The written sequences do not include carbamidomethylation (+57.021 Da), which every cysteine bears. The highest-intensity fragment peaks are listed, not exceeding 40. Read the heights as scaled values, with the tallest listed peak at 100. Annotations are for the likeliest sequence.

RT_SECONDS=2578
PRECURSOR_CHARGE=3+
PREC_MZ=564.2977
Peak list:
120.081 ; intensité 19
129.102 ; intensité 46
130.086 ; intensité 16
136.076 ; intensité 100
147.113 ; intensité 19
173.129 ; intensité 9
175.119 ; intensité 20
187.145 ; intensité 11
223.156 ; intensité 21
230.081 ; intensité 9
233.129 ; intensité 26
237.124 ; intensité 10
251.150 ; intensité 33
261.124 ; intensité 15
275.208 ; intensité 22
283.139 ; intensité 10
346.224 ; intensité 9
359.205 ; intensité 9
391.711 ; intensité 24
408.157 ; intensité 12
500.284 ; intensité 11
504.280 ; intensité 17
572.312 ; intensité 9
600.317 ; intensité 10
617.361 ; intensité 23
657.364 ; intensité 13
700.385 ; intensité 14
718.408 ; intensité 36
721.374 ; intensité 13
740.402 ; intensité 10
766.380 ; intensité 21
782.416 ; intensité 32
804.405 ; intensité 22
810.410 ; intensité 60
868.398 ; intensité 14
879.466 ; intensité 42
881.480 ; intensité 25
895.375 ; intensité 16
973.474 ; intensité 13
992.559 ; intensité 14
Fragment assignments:
129.10 → y1-H2O
130.09 → y1-NH3
136.08 → imm(Y)
147.11 → y1
275.21 → y2
500.28 → b4
504.28 → y4
617.36 → y5
718.41 → y6
782.42 → a8
810.41 → b8
881.48 → y7
973.47 → b9
Suggested sequence: LRTEGD[Dehydrated]GVYTLNDKK, likely, 80%

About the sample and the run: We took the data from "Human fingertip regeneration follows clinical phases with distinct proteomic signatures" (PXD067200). The sample comes from Homo sapiens. Human fingertip amputations were treated with a silicone finger cap with a reservoir from which wound fluid was collected at regular intervals during regeneration. Wound fluid proteomes were profiled by gel-based LC-MS/MS to characterize four clinically defined regeneration phases (coagulation, hypergranulation, proliferation, epithelialization). Each wound fluid sample was separated on a gel and cut into several regions that were measured separately. Experimental condition: material: wound fluid; clinical group: fingertip amputation wound; treatment: silicone finger cap. The sample was digested using trypsin. MS instrument: Q Exactive HF.